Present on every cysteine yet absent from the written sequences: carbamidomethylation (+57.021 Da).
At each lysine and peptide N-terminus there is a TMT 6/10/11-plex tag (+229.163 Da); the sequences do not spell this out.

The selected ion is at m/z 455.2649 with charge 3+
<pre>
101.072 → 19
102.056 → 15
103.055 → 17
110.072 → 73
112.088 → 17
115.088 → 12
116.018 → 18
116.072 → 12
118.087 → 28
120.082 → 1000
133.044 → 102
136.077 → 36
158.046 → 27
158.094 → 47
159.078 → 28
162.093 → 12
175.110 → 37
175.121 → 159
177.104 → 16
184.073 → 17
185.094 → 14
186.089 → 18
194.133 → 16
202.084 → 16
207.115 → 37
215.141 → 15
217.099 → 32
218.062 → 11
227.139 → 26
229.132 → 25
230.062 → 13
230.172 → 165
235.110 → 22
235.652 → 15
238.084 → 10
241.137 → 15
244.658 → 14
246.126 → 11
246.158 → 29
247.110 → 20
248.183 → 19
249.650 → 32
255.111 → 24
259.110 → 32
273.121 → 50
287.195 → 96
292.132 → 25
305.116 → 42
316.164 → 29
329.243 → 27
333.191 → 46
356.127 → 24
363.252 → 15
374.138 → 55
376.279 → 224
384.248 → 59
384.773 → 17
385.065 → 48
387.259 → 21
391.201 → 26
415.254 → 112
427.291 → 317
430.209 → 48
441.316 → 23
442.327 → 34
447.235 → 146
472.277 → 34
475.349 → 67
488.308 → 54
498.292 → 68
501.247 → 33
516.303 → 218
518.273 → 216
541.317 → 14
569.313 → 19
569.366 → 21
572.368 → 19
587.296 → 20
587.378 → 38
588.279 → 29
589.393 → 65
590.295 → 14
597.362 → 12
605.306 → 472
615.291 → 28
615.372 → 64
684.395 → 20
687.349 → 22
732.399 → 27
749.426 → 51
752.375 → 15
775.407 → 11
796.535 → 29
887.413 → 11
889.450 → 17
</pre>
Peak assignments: 101.072 [imm(Q)], 133.044 [imm(C(cam))], 230.172 [tag ion], 287.195 [b1], 376.279 [y1], 387.259 [a2], 415.254 [b2], 475.349 [y2], 488.308 [a3], 498.292 [b3-H2O], 516.303 [b3], 572.368 [y3-NH3], 587.378 [a4], 589.393 [y3], 597.362 [b4-H2O], 615.372 [b4], 732.399 [y4-NH3], 749.426 [y4], 775.407 [b5], 889.450 [b6]
Best hit: GQTVCNVK
Certainty: secure
Modified residues: only the fixed ones | Elemental formula: C52[13C]8H104N14[15N]2O17S | Monoisotopic mass: 1362.7695 Da | Explained intensity: 26% | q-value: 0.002 | Source protein: Nuclear pore complex protein Nup205 (NUP205, Q92621) | Location: 1223-1230 | Organism: Homo sapiens | Measured neutral mass: 1362.773 Da

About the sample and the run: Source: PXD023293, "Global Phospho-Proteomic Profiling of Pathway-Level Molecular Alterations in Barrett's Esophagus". Origin (species): Homo sapiens. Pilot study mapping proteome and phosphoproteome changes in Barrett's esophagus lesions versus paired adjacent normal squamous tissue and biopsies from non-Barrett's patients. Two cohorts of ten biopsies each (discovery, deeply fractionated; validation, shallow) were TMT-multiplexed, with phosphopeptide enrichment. Sample conditions: material: esophageal biopsy; multiplexed: Barrett's esophagus, paired adjacent normal and non-Barrett's control biopsies. Digest: trypsin. Acquired on Q Exactive HF-X. Fragments with a clear isotope pattern were recalculated as singly charged ions.